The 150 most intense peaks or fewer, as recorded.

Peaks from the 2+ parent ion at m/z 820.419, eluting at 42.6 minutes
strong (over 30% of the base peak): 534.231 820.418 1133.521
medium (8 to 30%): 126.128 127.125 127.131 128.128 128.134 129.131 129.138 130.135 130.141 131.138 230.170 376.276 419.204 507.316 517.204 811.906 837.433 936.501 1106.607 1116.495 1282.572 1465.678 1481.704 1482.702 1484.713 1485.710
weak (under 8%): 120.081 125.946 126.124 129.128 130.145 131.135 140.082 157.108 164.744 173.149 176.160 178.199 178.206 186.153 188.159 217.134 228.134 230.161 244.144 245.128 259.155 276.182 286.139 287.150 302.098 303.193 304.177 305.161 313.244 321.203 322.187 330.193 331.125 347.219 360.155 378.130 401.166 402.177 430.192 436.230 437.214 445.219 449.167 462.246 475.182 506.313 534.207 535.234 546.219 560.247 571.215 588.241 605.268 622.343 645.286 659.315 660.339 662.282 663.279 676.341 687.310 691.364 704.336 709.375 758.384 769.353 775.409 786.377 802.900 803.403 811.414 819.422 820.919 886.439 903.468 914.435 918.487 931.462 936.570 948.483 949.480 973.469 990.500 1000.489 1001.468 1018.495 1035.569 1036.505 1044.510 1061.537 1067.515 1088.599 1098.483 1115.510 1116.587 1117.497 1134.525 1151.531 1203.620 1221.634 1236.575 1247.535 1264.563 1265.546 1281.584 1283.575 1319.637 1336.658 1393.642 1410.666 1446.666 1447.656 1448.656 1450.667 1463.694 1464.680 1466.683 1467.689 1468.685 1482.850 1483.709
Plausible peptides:
  RFDDAVVQSDMK(tmt): near certain, 99%
PTMs: a TMT 6/10/11-plex tag on K12
Elemental formula: C67[13C]4H115N18[15N]O23S
Theoretical neutral mass: 1638.8238 Da
Share of listed intensity explained: 73%
Cleavages seen: 10 of 11
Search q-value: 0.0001
Protein match: Heat shock cognate 71 kDa protein (Hspa8, P63017)
Organism: Mus musculus
Labelled peaks: {"120.081": "Imm-F", "126.124": "reporter", "126.128": "reporter", "127.125": "reporter", "127.131": "reporter", "128.128": "reporter", "128.134": "reporter", "129.128": "reporter", "129.131": "reporter", "129.138": "reporter", "130.135": "reporter", "130.141": "reporter", "130.145": "reporter", "131.135": "reporter", "131.138": "reporter", "228.134": "int VQ", "230.170": "tag ion", "276.182": "a2", "286.139": "int DAV", "287.150": "b2-NH3", "302.098": "int DDA", "304.177": "b2", "331.125": "int QSD", "376.276": "y1", "378.130": "int FDD", "401.166": "int DDAV", "402.177": "b3-NH3", "419.204": "b3", "430.192": "int VQSD", "449.167": "int FDDA", "507.316": "y2", "517.204": "b4-NH3", "534.231": "b4", "535.234": "b4+i", "588.241": "b5-NH3", "605.268": "b5", "622.343": "y3", "676.341": "a6", "687.310": "b6-NH3", "691.364": "y4-H2O", "704.336": "b6", "709.375": "y4", "775.409": "a7", "786.377": "b7-NH3", "803.403": "b7", "811.414": "p-H2O^2", "811.906": "p-NH3^2", "820.418": "p^2", "820.919": "p^2+i", "837.433": "y5", "903.468": "a8", "914.435": "b8-NH3", "918.487": "y6-H2O", "931.462": "b8", "936.501": "y6", "990.500": "a9", "1000.489": "b9-H2O", "1001.468": "b9-NH3", "1018.495": "b9", "1035.569": "y7", "1088.599": "y8-H2O", "1106.607": "y8", "1115.510": "b10-H2O", "1116.495": "b10-NH3", "1117.497": "b10-NH3+i", "1133.521": "b10", "1134.525": "b10+i", "1203.620": "y9-H2O", "1221.634": "y9", "1236.575": "a11", "1247.535": "b11-NH3", "1264.563": "b11", "1319.637": "y10-NH3", "1336.658": "y10"}

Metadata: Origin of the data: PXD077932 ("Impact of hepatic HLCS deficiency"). Sample from Mus musculus. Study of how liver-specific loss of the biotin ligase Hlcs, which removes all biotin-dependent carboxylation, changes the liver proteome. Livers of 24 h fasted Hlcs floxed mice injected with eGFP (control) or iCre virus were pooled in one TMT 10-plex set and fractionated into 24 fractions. Recorded for this sample: run type: fraction series; material: liver; genotype: Hlcs floxed; time: 24 h fasted; tmt mix: eGFP-injected control and iCre-injected Hlcs liver knockout; fraction: 10. Proteolysis: trypsin. Acquisition: HCD on Orbitrap Fusion Lumos.